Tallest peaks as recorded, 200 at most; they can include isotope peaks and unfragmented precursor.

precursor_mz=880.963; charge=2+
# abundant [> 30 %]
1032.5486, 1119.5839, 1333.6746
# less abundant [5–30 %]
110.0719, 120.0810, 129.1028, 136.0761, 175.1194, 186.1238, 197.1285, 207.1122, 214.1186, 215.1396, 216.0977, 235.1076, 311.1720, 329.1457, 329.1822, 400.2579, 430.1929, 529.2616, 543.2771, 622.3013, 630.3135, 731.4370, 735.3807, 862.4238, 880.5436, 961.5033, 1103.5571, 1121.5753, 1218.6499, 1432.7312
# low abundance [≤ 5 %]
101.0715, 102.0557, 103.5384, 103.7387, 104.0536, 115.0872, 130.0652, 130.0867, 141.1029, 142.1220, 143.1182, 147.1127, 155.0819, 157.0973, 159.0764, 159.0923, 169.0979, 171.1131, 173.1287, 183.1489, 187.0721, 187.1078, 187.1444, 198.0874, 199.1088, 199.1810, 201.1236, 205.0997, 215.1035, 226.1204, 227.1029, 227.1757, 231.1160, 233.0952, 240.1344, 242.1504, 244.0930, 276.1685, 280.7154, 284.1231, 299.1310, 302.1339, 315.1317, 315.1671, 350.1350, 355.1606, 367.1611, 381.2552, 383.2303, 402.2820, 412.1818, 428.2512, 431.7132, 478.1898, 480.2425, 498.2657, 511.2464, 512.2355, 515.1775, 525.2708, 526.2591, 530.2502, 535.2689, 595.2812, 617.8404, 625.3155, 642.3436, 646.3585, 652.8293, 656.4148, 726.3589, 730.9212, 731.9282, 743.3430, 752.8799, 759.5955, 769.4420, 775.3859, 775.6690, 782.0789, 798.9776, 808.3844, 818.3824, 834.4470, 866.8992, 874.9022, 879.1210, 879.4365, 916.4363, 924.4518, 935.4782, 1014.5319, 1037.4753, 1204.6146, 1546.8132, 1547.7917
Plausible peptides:
- ITNVDVSPTVISQMTR, 99%
Chemical formula: C74H129N21O26S; Bonds covered: 12 of 15; Source protein: Methyltransferase domain-containing protein (Tb07.21H15.580, Q57XQ9); Position in protein: 69-84; Organism: Trypanosoma brucei; Neutral mass: 1759.911 Da; Order taken from the database: I1-T2, P8-T9, Q13-M14
Peaks accounted for:
  101.0715 Imm-Q
  104.0536 Imm-M
  169.0979 int(VS-H2O)
  171.1131 int(PT-CO)
  173.1287 int(TV-CO)
  175.1194 y1
  186.1238 int(NV-CO)
  187.1078 int(VS)
  187.1444 a2
  197.1285 b2-H2O
  198.0874 int(TN-H2O)
  199.1088 int(PT)
  201.1236 int(TV)
  205.0997 int(MT-CO)
  214.1186 int(NV)
  215.1035 int(VD)
  215.1396 b2
  216.0977 int(TN)
  233.0952 int(MT)
  276.1685 y2
  284.1231 int(DVS-H2O)
  302.1339 int(DVS)
  311.1720 b3-H2O
  315.1671 int(TNV)
  329.1457 int(NVD)
  329.1822 b3
  400.2579 a4
  428.2512 b4
  430.1929 int(TNVD)
  525.2708 b5-H2O
  526.2591 b5-NH3
  535.2689 y4
  543.2771 b5
  622.3013 y5
  625.3155 b6-NH3
  642.3436 b6
  735.3807 y6
  834.4470 y7
  1014.5319 y9-H2O
  1032.5486 y9
  1119.5839 y10
  1218.6499 y11
  1333.6746 y12
  1432.7312 y13
  1546.8132 y14

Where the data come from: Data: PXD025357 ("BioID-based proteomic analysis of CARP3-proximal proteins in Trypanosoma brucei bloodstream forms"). Taxonomy: Trypanosoma brucei. Conditions of this sample: material: cells; time: bloodstream form. Cleaved with trypsin. MS instrument: Q Exactive. These are deconvoluted peaks, so an ion of higher charge, the precursor included, can appear at its 1+ m/z.